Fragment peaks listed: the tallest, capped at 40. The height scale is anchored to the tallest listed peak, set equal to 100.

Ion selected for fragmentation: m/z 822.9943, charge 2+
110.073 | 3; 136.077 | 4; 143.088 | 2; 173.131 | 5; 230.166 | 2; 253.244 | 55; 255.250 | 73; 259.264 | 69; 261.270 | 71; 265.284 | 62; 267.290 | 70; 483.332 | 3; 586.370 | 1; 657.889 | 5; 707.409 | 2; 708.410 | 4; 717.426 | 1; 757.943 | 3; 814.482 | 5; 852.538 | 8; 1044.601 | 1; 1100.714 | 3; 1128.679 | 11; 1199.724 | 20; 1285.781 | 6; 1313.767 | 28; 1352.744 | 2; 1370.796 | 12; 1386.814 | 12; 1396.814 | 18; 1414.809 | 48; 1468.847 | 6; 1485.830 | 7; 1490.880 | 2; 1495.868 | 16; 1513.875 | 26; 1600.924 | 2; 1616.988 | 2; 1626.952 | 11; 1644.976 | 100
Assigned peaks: 136.077 -> imm Y, 814.482 -> p-NH3(2+), 852.538 -> b2, 1128.679 -> b4, 1199.724 -> b5, 1313.767 -> b6, 1386.814 -> a7, 1396.814 -> b7-H2O, 1414.809 -> b7, 1495.868 -> b8-H2O, 1513.875 -> b8, 1644.976 -> p
Assignment: (tmtpro)-K(tmtpro)DLYANTVL
Confidence in the match: 0.99
Competing matches: none in contention
Modifications: a TMTpro tag on the N-terminus and a TMTpro tag on K1
Chemical formula: C63[13C]14H127N13[15N]4O21
Calculated mass: 1643.9744 Da
Precursor error: -0.2 ppm
Intensity explained: 38%
Cleavages seen: 6 of 8
Stretches of unproven order: K1-D2, L3-Y4

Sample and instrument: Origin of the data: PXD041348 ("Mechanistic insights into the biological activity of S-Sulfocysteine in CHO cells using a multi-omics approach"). Sample organism: Cricetulus griseus. The study examines how S-sulfocysteine, a cysteine derivative used in feeds, is taken up and metabolized by antibody-producing CHO-K1 GS cells during a fed-batch process. Cells fed cysteine or S-sulfocysteine were sampled over culture days for metabolomics and TMT-based proteomics. These runs are high-pH fractions of one TMT-multiplexed day-10 proteome sample. Sample details: run type: fraction series; strain: CHO-K1 GS; material: cells; extract: tryptic peptides, high pH reversed-phase fraction; fraction: fraction 4. The proteins were cleaved with trypsin. MS/MS acquired on timsTOF Pro.